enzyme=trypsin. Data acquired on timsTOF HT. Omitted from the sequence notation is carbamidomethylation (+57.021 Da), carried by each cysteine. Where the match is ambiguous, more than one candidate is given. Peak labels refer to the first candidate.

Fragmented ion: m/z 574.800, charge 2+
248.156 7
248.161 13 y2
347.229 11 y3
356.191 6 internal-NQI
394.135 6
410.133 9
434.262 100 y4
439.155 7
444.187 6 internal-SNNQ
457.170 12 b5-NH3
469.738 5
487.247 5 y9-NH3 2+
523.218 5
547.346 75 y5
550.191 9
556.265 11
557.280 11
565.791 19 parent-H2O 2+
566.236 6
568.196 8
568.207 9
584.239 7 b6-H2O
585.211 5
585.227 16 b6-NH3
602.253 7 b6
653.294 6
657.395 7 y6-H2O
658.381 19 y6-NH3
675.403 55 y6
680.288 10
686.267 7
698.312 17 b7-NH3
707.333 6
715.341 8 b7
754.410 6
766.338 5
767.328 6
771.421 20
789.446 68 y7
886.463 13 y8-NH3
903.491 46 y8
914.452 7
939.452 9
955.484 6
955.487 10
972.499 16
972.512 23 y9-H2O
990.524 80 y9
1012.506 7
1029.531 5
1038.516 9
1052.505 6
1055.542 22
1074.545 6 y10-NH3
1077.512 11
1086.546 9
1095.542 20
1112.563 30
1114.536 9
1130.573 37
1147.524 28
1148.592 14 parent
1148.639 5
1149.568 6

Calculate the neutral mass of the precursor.
1147.585 Da, i.e. (m/z − 1.00728) × 2.

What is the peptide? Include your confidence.
GTSNNQISVTK - secure, 99%

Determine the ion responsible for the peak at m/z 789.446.
m/z 789.446 is identified as y7, representing the last 7 residues (NQISVTK), charge 1+.

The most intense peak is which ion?
The ion at m/z 434.262 is y4, corresponding to the last 4 residues (SVTK), charge 1+.

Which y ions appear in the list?
y2, y3, y4, y5, y6, y7, y8 and y9.

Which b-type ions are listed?
b6 and b7.